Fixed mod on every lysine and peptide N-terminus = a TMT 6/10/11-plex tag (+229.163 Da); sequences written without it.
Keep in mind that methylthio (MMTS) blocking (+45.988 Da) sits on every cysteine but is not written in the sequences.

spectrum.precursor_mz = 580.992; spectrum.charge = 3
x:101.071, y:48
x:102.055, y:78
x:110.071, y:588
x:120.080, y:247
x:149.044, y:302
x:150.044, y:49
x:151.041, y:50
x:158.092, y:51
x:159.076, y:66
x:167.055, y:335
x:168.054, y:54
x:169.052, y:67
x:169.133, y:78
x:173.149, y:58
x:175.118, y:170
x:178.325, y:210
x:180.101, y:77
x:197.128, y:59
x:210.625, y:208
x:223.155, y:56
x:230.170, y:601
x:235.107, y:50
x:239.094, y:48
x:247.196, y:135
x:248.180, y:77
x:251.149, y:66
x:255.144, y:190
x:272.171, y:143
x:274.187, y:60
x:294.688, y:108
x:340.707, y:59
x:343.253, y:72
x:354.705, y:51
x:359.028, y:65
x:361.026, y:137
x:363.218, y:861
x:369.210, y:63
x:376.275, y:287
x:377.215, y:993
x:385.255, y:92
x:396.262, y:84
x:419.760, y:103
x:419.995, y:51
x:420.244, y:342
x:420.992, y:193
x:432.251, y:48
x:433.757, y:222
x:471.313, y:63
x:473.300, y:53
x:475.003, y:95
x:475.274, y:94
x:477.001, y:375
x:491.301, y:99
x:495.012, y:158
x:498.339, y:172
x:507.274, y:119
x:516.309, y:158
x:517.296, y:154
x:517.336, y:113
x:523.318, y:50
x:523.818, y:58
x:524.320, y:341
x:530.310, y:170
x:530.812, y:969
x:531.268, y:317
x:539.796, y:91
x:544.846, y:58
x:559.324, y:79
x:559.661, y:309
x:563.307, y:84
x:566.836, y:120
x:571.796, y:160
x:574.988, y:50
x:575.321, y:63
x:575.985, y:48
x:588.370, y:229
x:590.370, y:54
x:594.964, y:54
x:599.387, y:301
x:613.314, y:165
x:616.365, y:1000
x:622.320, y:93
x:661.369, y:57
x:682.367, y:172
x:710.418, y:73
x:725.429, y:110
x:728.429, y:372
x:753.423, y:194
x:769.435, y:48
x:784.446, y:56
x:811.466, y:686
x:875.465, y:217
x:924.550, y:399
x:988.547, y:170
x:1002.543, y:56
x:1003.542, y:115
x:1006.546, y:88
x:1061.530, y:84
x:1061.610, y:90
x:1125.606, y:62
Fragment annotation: 102.055 is immonium E, 110.071 is immonium H, 158.092 is y(1)-NH3+, 175.118 is y(1)+, 230.170 is tag ion, 255.144 is y(2)-NH3+, 272.171 is y(2)+, 377.215 is b(4)++, 385.255 is y(3)+, 420.244 is b(1)+, 433.757 is b(5)++, 498.339 is y(4)+, 507.274 is b(6)++, 517.296 is b(2)+, 559.661 is p-CH4SO+++, 563.307 is y(9)++, 571.796 is b(7)++, 574.988 is p-H2O+++, 575.321 is p-NH3+++, 588.370 is a(3)+, 599.387 is y(5)+, 613.314 is b(8)-H2O++, 616.365 is b(3)+, 622.320 is b(8)++, 661.369 is y(11)++, 710.418 is y(6)-H2O+, 725.429 is a(4)+, 728.429 is y(6)+, 753.423 is b(4)+, 811.466 is y(7)-CH4SO+, 875.465 is y(7)+, 924.550 is y(8)-CH4SO+, 988.547 is y(8)+, 1061.610 is y(9)-CH4SO+, 1125.606 is y(9)+
Candidate: W(+3.99)PVHLM(+15.99)ETLLPR (fairly confident, 90%)
Modifications: oxidation to kynurenine on W1 and oxidation on M6 | Elemental formula: C77[13C]4H130N19[15N]O20S | Calculated monoisotopic mass: 1739.9596 Da | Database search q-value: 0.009 | Source protein: Glycogen phosphorylase, muscle form (Pygm, Q9WUB3) | Organism: Mus musculus

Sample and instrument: Species sampled: Mus musculus. Sample conditions: strain: C57BL/6J; material: quadriceps muscle; extract: TiO2 phosphopeptide enrichment (acetyl-lysine flow-through); sex: female; mixed groups: young, aged, aged + Corylin, pooled reference. For digestion, trypsin was used. Analysis was carried out on Orbitrap Fusion Lumos.